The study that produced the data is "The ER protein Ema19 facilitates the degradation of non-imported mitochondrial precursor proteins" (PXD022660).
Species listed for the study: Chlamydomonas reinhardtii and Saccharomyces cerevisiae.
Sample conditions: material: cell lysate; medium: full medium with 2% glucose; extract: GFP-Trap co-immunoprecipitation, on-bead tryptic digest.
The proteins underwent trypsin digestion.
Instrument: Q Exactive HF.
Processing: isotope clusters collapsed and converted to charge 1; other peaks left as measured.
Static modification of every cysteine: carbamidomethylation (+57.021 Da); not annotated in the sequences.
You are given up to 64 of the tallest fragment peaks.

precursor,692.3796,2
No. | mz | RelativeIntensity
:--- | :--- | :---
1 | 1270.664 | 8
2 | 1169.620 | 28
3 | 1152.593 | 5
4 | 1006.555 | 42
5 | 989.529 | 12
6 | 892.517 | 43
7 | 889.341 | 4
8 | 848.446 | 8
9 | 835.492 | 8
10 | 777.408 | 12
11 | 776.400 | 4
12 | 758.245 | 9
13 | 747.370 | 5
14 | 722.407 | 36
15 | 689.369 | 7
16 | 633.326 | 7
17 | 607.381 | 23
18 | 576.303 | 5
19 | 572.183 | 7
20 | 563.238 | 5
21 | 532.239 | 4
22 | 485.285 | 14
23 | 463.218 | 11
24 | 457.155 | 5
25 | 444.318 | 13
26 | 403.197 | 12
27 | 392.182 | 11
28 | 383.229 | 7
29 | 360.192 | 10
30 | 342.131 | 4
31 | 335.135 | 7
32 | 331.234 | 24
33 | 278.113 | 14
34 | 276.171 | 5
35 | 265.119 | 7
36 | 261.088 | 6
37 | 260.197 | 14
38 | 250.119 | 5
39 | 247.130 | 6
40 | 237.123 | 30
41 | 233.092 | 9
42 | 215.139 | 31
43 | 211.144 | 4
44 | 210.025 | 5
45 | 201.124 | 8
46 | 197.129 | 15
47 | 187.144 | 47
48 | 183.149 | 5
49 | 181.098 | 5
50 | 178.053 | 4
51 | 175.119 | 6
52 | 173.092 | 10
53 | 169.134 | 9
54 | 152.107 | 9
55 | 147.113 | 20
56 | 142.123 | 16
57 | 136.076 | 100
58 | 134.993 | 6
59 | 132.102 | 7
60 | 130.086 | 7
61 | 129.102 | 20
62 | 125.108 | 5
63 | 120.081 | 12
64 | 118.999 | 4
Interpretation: LTYNGIDYLALK, 99%
Modifications: none
Chemical formula: C65H102N14O19
Monoisotopic mass: 1382.7446 Da
Error: +0.1 ppm
Explained intensity: 70%
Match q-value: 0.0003
Protein: Serine/threonine-protein kinase RIO2 (RIO2, P40160)
Location: 75-86
Precursor neutral mass: 1382.745 Da
Residues whose order the peaks leave open: none
Assignments:
147.113	y1
260.197	y2
331.234	y3
444.318	y4
607.381	y5
722.407	y6
835.492	y7
892.517	y8
1006.555	y9
1169.620	y10
1270.664	y11
215.139	b2
129.102	y1-H2O
130.086	y1-NH3
989.529	y9-NH3
1152.593	y10-NH3
576.303	y10-H2O²⁺
197.129	b2-H2O
360.192	b3-H2O
532.239	b5-NH3
187.144	a2
237.123	internal TY-CO
250.119	internal YN-CO
265.119	internal TY
278.113	internal YN
335.135	internal YNG
392.182	internal IDY
463.218	internal DYLA
136.076	immonium Y